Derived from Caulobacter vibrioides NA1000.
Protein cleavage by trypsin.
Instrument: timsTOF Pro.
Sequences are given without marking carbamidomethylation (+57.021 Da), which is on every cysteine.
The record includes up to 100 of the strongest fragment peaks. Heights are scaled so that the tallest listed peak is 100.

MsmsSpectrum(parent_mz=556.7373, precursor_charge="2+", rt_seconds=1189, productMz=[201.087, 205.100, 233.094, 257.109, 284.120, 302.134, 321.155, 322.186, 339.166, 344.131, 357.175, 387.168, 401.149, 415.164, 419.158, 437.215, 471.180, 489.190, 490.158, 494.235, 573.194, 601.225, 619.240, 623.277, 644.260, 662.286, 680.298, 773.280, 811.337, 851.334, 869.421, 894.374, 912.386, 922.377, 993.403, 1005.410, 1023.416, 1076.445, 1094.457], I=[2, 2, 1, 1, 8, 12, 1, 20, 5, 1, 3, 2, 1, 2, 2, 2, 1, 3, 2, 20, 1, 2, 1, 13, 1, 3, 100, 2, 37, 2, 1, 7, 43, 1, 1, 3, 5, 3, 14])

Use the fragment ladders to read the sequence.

Precursor m/z 556.7373, charge 2+, neutral mass 1111.460 Da.

y ladder, starting at 19.018 for water plus a proton, read from the C-terminus:
y2 322.186: +303.168 = perhaps F + R (order unknown)
y3 437.215: +115.029 = D
y4 494.235: +57.020 = G
y5 623.277: +129.042 = E
y6 680.298: +57.021 = G
y7 811.337: +131.039 = M
y8 912.386: +101.049 = T
Remaining mass between the last y ion and MH+: 200.08 = perhaps A + E (order unknown)

With a proton (1.007) as the starting point, the b ladder from the N-terminus reads:
b2 201.087: +200.080 = perhaps A + E (order unknown)
b3 302.134: +101.047 = T
b? 619.240: +317.106 = perhaps M + W (order unknown)

Sequence with mass gaps: [200.080]TMGEGD[303.168].

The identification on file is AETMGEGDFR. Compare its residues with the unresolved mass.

200.080 Da is AE, whose residues add up to 200.080.
303.168 Da is FR, whose residues add up to 303.170.
Calculated mass 1111.460 Da; observed 1111.460 Da.

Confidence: 0.99
Matched peaks: 322.186 [y2 +FR]; 437.215 [y3 +D]; 494.235 [y4 +G]; 623.277 [y5 +E]; 680.298 [y6 +G]; 811.337 [y7 +M]; 912.386 [y8 +T]; 201.087 [b2 +AE]; 302.134 [b3 +T]; 619.240 [b6 +MGE]; 662.286 [y6-18]; 894.374 [y8-18]; 1023.416 [y9-18]; 415.164 [b4-18]; 601.225 [b6-18]; 773.280 [b8-18]; 205.100 [int(TM-28)]; 233.094 [int(TM)]; 419.158 [int(ETMG)]